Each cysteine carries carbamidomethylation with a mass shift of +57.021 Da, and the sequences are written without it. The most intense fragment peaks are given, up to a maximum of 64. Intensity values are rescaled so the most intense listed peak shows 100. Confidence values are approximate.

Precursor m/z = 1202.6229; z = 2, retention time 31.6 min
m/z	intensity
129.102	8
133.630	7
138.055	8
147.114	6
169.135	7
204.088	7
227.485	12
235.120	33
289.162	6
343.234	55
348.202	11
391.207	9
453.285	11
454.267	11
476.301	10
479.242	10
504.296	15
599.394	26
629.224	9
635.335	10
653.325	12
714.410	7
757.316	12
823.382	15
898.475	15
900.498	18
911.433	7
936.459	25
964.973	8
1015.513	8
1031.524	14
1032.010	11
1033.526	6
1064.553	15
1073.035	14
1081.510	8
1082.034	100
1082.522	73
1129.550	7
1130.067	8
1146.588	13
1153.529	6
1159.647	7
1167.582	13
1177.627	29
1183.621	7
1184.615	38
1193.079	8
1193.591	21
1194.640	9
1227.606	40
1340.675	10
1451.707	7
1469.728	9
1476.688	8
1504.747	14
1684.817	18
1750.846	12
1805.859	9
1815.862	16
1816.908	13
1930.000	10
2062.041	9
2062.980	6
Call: IKPHLMSQELPDDWDKQPVK (0.99)
Modifications: none; Chemical formula: C108H170N28O32S; Calculated mass: 2403.2257 Da; Precursor mass error: +2.3 ppm; Matched intensity: 59%; Bond coverage: 13 of 19; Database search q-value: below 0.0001; Protein: Protein disulfide-isomerase (P4HB, P05307); Position in protein: 353-372; Taxon: Bos taurus; Measured neutral mass: 2403.231 Da; Order not shown by the fragments: I1-K2, P3-H4, S7-Q8, P11-D12, K16-Q17, P18-V19
Annotation: 147.114 y1+, 343.234 y3+, 599.394 y5+, 714.410 y6+, 900.498 y7+, 1015.513 y8+, 1227.606 y10+, 1340.675 y11+, 1469.728 y12+, 1684.817 y14+, 1815.862 y15+, 964.973 y16++, 1082.034 y18++, 476.301 b4+, 1064.553 b9+, 1177.627 b10+, 1504.747 b13+, 1805.859 b15+, 2062.041 b17+, 1031.524 b17++, 1129.550 b19++, 129.102 y1-H2O+, 453.285 y4-H2O+, 454.267 y4-NH3+, 1451.707 y12-H2O+, 1073.035 y18-H2O++, 1159.647 b10-H2O+, 1193.591 parent-H2O++, 235.120 PH internal, 348.202 PHL internal, 479.242 PHLM internal, 629.224 PDDWD internal, 757.316 PDDWDK internal

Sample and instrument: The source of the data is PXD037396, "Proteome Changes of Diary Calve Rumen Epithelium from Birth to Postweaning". The biological material was derived from Bos taurus. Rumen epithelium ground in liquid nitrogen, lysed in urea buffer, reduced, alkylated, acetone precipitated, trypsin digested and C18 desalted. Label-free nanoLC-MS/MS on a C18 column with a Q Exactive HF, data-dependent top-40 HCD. Experimental condition: strain: Holstein; material: rumen epithelium. Proteins were cut into peptides with trypsin. Acquisition: HCD on Q Exactive HF.